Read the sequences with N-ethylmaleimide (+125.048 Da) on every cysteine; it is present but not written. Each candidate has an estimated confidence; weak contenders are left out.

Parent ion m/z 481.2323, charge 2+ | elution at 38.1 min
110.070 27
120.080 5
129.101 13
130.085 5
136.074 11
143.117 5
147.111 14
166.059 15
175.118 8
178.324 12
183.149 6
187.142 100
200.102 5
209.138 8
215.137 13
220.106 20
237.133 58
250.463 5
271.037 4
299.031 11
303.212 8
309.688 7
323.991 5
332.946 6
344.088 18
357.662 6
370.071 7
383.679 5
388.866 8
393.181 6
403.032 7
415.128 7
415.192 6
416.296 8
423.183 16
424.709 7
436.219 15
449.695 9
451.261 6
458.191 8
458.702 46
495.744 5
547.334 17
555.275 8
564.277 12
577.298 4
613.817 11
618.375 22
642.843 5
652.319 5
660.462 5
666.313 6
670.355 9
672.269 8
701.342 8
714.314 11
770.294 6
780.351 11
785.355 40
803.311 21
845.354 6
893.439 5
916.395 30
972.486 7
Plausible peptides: {"CDAMIRK": "90%"}
Modified residues: only the fixed ones; Monoisotopic mass: 960.4521 Da; Mass error: -2.1 ppm; Explained intensity: 15%; Bonds covered: 5 of 6; Observed mass: 960.450 Da; Order taken from the database: C1-D2
Ion assignments: 129.10 y(1)-H2O; 130.09 y(1)-NH3; 147.11 y(1); 303.21 y(2); 309.69 y(5)++; 344.09 b(2); 415.13 b(3); 416.30 y(3); 547.33 y(4); 618.38 y(5)

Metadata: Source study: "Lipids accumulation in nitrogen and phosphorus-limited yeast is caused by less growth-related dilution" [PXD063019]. The study covers Yarrowia lipolytica and Rhodotorula toruloides. Sample conditions: strain: IFO0880; material: cells; method: label-free data-dependent acquisition, Orbitrap Fusion Lumos. The proteins had been digested by trypsin. Fragmentation was carried out by HCD.